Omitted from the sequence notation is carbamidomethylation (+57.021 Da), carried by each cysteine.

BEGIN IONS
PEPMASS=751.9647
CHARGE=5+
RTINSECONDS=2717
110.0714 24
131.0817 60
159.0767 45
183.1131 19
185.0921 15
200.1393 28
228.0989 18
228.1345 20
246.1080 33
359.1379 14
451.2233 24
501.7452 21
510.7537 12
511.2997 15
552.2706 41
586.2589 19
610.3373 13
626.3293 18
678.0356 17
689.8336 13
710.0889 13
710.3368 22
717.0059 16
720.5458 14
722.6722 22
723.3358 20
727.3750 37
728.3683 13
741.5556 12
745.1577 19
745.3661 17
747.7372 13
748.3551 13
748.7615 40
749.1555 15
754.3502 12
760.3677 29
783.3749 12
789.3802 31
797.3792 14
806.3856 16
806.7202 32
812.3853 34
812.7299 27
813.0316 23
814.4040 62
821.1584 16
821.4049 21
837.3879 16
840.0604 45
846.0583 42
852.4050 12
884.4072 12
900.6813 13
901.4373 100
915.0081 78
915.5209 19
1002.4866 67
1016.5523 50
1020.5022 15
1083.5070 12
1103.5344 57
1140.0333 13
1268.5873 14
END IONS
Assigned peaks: y4 at 511.2997, y5 +D at 626.3293, y6 +T at 727.3750, y7 +S at 814.4040, y8 +S at 901.4373, y8 2+ at 451.2233, y9 +T at 1002.4866, y9 2+ at 501.7452, y10 +T at 1103.5344, y10 2+ at 552.2706, b2 +SA at 159.0767, b3 +S at 246.1080, b11 2+ at 586.2589, b21 2+ at 1083.5070, b21 3+ at 722.6722, b22 3+ +L at 760.3677, b23 3+ +S at 789.3802, y7-NH3 at 797.3792, y8-NH3 at 884.4072, b3-H2O at 228.0989, b4-H2O at 359.1379, b25-H2O 2+ at 1268.5873, a2 at 131.0817, int. LN-CO at 200.1393, int. LN at 228.1345, imm H at 110.0714
Sequences that fit: {"SASMVGTHREDSVSLNGNHSVLSSTVTTSSTDLNHK": "very likely, 90%"}
Calculated mass: 3754.7817 Da; Precursor mass error: +1.5 ppm; Explained intensity: 51%; From protein: Transcription factor 12 (TCF12, Q99081); Protein positions: 462-497; Protein's organism: Homo sapiens

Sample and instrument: The sample comes from Homo sapiens. Conditions of this sample: extract: whole proteome; method: triplex SILAC (light/medium/heavy), basic reversed-phase fractionation, Q Exactive; silac mix: light DMSO, medium lenalidomide 1 uM, heavy lenalidomide 10 uM; fraction: 05. The peptides come from proteins digested with trypsin. Fragmentation was carried out by HCD.